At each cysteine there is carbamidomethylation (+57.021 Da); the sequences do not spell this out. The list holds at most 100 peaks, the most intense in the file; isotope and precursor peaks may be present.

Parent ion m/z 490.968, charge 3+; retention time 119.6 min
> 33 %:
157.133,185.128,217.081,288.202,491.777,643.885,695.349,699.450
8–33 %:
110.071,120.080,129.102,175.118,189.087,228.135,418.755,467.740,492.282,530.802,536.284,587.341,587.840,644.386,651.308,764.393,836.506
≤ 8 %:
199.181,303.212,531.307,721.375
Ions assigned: 175.118 -> y1, 699.450 -> y7, 836.506 -> y8, 418.755 -> y8++, 530.802 -> y10++, 587.341 -> y11++, 643.885 -> y12++, 185.128 -> b2, 157.133 -> a2, 110.071 -> imm. H, 531.307 -> y10++ isotope, 587.840 -> y11++ isotope, 644.386 -> y12++ isotope
Putative peptide: AILLSHHGLLIAGR [90%]
Modified residues: none; Formula: C67H115N21O16; Matched intensity: 53%; Bond coverage: 6 of 13; Protein's organism: Pseudomonas putida; Order taken from the database: A1-I2, S5-H6, G8-G13

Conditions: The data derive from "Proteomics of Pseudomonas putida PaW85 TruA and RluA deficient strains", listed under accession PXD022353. The sample was taken from Pseudomonas putida KT2440. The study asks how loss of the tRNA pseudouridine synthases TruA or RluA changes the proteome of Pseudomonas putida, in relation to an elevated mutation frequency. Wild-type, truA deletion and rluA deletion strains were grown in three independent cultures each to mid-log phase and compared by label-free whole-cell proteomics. Sample conditions: strain: PaW85 (KT2440 isogenic); material: whole cells; genotype: rluA deletion; medium: M9 glucose + casamino acids; time: mid-log phase. Protein cleavage by trypsin. Instrument | LTQ Orbitrap XL.